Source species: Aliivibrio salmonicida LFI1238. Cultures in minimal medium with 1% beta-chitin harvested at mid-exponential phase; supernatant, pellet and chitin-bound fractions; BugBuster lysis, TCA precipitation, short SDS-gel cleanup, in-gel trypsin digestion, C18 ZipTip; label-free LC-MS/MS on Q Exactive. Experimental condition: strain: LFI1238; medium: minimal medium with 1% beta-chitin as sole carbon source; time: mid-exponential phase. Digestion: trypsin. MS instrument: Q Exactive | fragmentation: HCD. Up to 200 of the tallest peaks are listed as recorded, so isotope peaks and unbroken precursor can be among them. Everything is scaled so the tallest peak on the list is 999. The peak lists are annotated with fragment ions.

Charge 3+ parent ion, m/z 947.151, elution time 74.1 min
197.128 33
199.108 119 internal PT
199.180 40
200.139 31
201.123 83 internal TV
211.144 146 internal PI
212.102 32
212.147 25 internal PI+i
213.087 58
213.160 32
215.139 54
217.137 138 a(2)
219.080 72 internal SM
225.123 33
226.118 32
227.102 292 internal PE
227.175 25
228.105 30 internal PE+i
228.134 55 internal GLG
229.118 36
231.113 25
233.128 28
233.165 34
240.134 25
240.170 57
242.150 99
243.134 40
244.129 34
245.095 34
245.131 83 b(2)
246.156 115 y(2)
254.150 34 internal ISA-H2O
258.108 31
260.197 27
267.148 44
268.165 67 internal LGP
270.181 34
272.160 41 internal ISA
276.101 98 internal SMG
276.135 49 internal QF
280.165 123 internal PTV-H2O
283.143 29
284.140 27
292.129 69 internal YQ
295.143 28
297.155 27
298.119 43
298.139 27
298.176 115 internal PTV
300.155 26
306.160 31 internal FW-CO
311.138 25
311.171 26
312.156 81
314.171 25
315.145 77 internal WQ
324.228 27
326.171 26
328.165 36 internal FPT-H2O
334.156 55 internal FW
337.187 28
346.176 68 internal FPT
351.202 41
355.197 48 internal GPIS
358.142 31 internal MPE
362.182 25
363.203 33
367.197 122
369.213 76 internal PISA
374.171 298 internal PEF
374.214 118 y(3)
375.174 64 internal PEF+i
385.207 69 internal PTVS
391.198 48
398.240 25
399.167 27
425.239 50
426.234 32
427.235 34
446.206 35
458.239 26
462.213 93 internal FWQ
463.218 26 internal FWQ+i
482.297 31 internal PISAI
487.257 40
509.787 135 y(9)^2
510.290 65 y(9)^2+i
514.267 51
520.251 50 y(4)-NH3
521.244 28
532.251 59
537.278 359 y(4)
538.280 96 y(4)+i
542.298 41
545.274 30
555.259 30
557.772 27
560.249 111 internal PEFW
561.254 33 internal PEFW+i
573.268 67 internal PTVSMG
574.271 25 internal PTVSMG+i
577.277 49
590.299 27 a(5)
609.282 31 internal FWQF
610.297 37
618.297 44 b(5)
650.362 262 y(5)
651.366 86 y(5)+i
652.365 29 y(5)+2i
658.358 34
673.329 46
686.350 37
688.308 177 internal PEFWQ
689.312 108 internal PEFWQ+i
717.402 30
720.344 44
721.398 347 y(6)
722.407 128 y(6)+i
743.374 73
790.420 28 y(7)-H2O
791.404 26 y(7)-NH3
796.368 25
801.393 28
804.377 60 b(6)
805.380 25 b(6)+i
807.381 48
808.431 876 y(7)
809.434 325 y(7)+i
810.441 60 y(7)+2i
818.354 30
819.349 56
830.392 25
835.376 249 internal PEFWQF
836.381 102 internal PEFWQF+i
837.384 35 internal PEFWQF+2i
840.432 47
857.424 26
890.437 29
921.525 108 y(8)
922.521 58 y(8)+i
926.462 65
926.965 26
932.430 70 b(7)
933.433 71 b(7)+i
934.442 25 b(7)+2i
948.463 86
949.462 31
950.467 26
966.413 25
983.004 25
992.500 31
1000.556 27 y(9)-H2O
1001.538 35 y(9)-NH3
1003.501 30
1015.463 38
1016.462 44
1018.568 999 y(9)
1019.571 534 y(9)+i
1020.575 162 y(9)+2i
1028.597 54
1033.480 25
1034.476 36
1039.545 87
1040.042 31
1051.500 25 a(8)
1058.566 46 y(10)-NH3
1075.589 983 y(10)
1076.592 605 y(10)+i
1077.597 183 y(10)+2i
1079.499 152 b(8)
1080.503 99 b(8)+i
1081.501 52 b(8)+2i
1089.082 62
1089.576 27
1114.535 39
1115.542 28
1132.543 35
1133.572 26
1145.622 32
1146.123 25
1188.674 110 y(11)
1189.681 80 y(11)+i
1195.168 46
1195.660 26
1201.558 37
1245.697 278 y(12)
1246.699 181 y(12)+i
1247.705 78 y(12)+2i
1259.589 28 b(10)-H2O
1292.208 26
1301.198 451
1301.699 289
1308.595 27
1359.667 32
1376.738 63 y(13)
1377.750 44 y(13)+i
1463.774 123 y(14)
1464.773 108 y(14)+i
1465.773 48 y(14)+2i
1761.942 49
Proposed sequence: LMPEFWQFPTVSMGLGPISAIYQAR
Posterior probability: 0.99
Other candidates: none
Modified residues: none | Formula: C133H199N31O34S2 | Bonds covered: 18 of 24 | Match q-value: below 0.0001 | Protein: Pyruvate dehydrogenase E1 component (aceE, B6ELF6) | Position in protein: 181-205 | Stretches of unproven order: L1-M2, P3-F5, P9-V11, A24-R25